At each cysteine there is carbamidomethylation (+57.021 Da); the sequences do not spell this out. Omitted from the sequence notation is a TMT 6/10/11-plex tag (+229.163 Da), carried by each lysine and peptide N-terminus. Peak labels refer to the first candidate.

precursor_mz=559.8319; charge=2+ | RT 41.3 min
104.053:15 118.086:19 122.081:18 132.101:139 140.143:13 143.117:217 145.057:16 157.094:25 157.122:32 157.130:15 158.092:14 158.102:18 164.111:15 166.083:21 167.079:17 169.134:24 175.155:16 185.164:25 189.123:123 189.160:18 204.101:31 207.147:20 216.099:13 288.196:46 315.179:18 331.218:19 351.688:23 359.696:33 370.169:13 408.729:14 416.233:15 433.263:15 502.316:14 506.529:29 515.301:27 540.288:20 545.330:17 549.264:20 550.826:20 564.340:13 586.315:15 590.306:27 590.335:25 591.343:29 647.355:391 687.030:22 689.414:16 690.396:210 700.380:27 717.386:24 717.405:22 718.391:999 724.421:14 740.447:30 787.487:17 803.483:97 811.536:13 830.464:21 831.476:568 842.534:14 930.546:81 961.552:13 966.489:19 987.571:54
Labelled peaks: 132.10 [y1 +L] | 189.12 [y2 +G] | 331.22 [b1 +T] | 590.34 [b4 +STA] | 647.36 [b5 +G] | 718.39 [b6 +A] | 831.48 [b7 +L] | 930.55 [b8 +V] | 987.57 [b9 +G] | 700.38 [b6-H2O] | 690.40 [a6] | 803.48 [a7] | 550.83 [parent-H2O 2+]
Hits:
1. TSTAGALVGL	firm
PTMs: only the fixed ones
Explained intensity: 69%
Backbone bonds with an ion: 7 of 9
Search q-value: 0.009
Neutral mass: 1117.649 Da
Cleavage: one end was not made by the enzyme

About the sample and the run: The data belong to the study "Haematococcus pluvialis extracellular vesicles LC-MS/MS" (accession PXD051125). Sample conditions: organism: Haematococcus pluvialis; material: extracellular vesicles from culture medium; treatment: high light (350 µmol/m2/s) and sodium acetate (45 mM) stress; extract: exosome protein extraction kit, tryptic peptides; method: TMT labelling, HPLC fractionation, LC-MS/MS. Enzymatic digestion was performed using trypsin.